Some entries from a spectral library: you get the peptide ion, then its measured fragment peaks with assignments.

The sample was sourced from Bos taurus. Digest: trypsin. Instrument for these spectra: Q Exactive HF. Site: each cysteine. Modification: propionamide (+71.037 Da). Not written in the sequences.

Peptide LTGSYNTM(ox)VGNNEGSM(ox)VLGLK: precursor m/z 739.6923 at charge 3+
159.113	189	y3^2
173.092	133	?
175.119	596	?
185.102	200	?
185.121	177	?
187.144	447	a2
197.128	117	b2-H2O
199.071	106	?
201.123	133	?
215.139	376	b2
226.083	106	?
237.125	143	?
244.092	103	?
247.107	105	?
260.197	147	y2
267.109	178	?
303.565	124	?
311.171	115	?
317.218	633	y3
398.133	122	?
430.302	312	y4
433.694	129	?
453.247	124	?
529.374	186	y5
581.343	208	?
608.776	183	?
609.281	380	?
650.289	123	?
650.793	214	?
674.306	104	?
675.353	122	?
682.796	780	?
683.285	396	?
687.876	121	?
691.319	103	?
693.348	108	?
699.306	138	?
719.332	142	b7-H2O
723.417	192	?
725.342	149	?
725.842	174	?
737.356	107	b7
741.396	120	?
756.466	532	y8-CH4SO
763.437	144	y7
773.420	118	?
820.464	999	y8
866.375	169	b8-H2O
884.381	167	b8
888.445	265	?
912.972	105	?
949.503	219	y9
950.465	147	?
952.455	119	?
1017.502	387	?
1063.547	172	y10
1141.605	122	?
1142.595	138	?
1164.549	138	?
1217.617	212	?
1218.596	147	?
1234.615	160	y12
1235.603	116	?
1531.374	123	?
Conf.: secure, 99%

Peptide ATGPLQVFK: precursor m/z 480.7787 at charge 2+
70.066	498	imm P
72.081	875	imm V
74.060	170	imm T
84.045	101	imm Q-NH3
84.081	284	imm K-NH3
86.097	999	imm L/I
87.055	82	?
88.040	132	?
100.076	207	?
102.056	82	?
104.053	208	?
110.071	206	?
119.435	60	?
120.081	427	imm F
127.087	189	?
129.102	392	y1-H2O
130.086	102	y1-NH3
136.075	300	?
145.097	417	a2
147.113	378	y1
151.501	70	?
155.081	205	b2-H2O
159.077	66	internal TG
164.895	52	?
171.149	196	?
173.092	362	b2
175.119	182	?
183.148	68	?
185.055	197	?
203.065	82	?
204.135	101	?
212.103	104	b3-H2O
212.977	170	?
231.061	66	?
294.179	144	y2
300.099	54	?
303.110	96	?
322.188	79	?
333.190	90	?
339.200	68	internal PLQ
366.227	352	y6^2
393.248	107	y3
394.738	129	y7^2
412.164	64	?
428.243	99	?
435.270	71	?
521.310	150	y4
582.299	186	?
590.330	105	?
598.329	76	?
634.390	84	y5
670.376	91	?
712.894	62	?
731.446	94	y6
788.467	340	y7
815.311	69	?
Conf.: secure, 99%

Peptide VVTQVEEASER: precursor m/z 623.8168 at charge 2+
86.096	141	?
101.071	53	imm Q
104.452	53	?
107.971	59	?
119.081	92	?
120.081	88	?
122.891	50	?
129.102	72	?
129.125	56	?
133.707	52	?
155.080	58	?
155.817	103	?
158.092	88	y1-NH3
171.149	438	a2
175.119	211	y1
199.144	402	b2
215.138	81	?
230.113	385	internal TQ
243.133	176	?
290.113	92	?
300.191	85	b3
303.560	80	?
312.152	61	?
316.160	64	?
317.163	68	?
391.195	90	y3
392.161	74	?
428.252	80	b4
462.230	158	y4
579.271	104	?
585.373	999	?
591.275	133	y5
605.280	167	?
720.318	438	y6
803.968	76	?
819.385	454	y7
906.448	88	?
947.452	80	y8
1005.495	67	?
1048.491	390	y9
1049.479	179	?
Conf.: secure, 99%

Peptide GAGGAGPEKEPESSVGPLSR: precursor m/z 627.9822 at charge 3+
134.044	62	?
136.076	57	?
139.124	49	?
155.081	78	internal GP
158.764	43	?
170.640	54	?
175.119	119	y1
185.165	99	?
185.632	49	?
186.087	103	b3
199.109	56	internal PE-CO
212.103	73	?
212.963	134	?
212.983	56	?
215.114	101	a4
227.103	161	internal PE
229.118	47	?
235.106	51	?
236.649	95	y4^2
243.109	162	b4
262.152	48	y2
269.125	114	?
284.124	58	internal GPE
286.151	234	a5
298.421	50	?
314.143	143	b5
343.174	61	?
353.157	90	b6-H2O
355.200	60	internal PEK
412.217	58	internal GPEK
418.698	55	b10-H2O^2
472.287	316	y4
484.244	115	?
514.776	74	y10^2
529.226	81	?
529.310	999	y5
541.264	150	?
552.229	49	?
584.278	88	b13^2
609.774	79	?
674.640	77	?
688.353	88	?
708.325	67	b9-NH3
715.409	179	y7
723.425	63	?
756.391	150	y14^2
776.385	83	y15-NH3^2
784.894	263	y15^2
802.438	381	y8
804.398	106	?
820.415	104	y16^2
836.398	75	b10-H2O
839.333	97	?
854.400	231	b10
872.240	63	?
877.438	168	y18^2
913.479	52	y9-H2O
931.480	86	y9
940.375	62	?
951.454	54	b11
1028.531	405	y10
1044.521	90	?
1157.598	98	y11
1158.583	71	?
Conf.: secure, 99%

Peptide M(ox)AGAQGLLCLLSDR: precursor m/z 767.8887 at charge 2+
120.081	302	?
129.103	191	?
175.119	425	y1
183.150	142	?
185.165	359	?
191.084	325	a2
209.144	164	?
213.160	146	?
219.079	606	b2
227.173	142	internal LL
276.101	379	b3
295.210	127	?
299.241	133	?
303.562	282	?
319.831	131	?
347.139	221	b4
377.179	298	y3
490.258	191	y4
516.181	144	?
603.346	170	y5
777.390	469	y6
890.474	523	y7
1060.580	999	y9
1061.570	440	?
1188.640	325	y10
Conf.: secure, 99%

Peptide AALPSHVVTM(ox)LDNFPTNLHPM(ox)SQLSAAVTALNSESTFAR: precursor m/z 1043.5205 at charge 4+
393.224	85	y3
494.273	111	y4
563.295	49	y5-H2O
581.304	252	y5
602.791	51	?
626.324	66	b12^2
638.309	52	?
676.378	106	b7
683.344	185	b13^2
710.346	242	y6
734.370	58	?
742.878	59	?
756.878	617	b14^2
775.445	138	b8
797.378	439	y7
883.110	105	b24^3
893.412	80	y8-H2O
894.396	217	y8-NH3
900.442	53	?
906.118	48	?
906.446	100	?
911.421	999	y8
929.793	57	?
930.125	109	?
959.473	62	b27^3
969.491	66	b18^2
1006.494	75	y9-H2O
1007.481	190	y9-NH3
1022.474	62	?
1023.523	91	b10
1024.505	784	y9
1026.175	54	b29^3
1038.015	70	b19^2
1078.515	88	y10-NH3
1095.542	415	y10
1135.551	80	?
1136.593	82	?
1179.566	158	y11-NH3
1196.590	625	y11
1204.578	143	?
1222.592	51	y23-NH3^2
1251.638	111	b12
1258.602	50	b23-H2O^2
1267.615	124	b23^2
1275.619	142	?
1278.643	46	y12-NH3
1295.660	155	y12
1324.154	99	b24^2
1330.165	71	y25^2
1358.678	74	?
1364.657	117	?
1365.675	170	b13
1368.144	74	?
1394.180	58	b26-H2O^2
1395.174	74	y26-NH3^2
1403.209	89	?
1403.690	148	y26^2
1406.731	54	?
1407.210	93	?
1430.681	47	?
1438.709	270	b27^2
1488.245	80	b28^2
1512.751	246	b14
1546.770	51	?
Conf.: secure, 99%